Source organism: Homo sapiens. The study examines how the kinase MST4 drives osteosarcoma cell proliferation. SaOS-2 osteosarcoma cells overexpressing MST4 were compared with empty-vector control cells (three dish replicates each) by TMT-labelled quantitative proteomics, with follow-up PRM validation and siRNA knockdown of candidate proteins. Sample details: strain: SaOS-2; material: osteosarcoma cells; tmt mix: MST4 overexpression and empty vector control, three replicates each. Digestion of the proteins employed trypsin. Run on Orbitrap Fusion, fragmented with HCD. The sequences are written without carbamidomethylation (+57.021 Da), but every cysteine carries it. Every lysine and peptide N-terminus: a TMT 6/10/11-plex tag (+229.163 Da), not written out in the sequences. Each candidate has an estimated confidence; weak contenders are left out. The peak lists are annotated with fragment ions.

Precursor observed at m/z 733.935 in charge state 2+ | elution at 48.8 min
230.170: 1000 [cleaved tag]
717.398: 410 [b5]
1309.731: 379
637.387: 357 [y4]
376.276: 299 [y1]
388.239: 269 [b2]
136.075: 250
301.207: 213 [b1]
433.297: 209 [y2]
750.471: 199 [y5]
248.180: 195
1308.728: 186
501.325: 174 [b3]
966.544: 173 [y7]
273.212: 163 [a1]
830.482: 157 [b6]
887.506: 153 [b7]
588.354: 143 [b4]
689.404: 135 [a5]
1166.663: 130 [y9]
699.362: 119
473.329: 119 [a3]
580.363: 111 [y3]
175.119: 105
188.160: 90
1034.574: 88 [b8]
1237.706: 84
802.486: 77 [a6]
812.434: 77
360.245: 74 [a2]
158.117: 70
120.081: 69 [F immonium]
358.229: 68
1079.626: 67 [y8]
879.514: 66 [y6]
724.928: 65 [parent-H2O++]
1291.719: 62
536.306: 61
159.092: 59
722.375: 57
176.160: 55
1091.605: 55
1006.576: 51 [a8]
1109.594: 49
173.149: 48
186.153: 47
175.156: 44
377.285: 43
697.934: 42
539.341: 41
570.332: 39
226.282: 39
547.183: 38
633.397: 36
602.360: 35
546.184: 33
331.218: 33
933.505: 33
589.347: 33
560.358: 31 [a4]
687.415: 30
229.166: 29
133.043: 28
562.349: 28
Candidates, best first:
1. ASLSEIGFGK [99%]
Mods: only the fixed ones
Elemental formula: C61[13C]8H113N13[15N]2O19
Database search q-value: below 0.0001
From protein: Cyclin-dependent kinase 17 (CDK17, Q00537)
Position in protein: 179-188
Neutral mass: 1465.855 Da
Order not fixed by the main ion series: none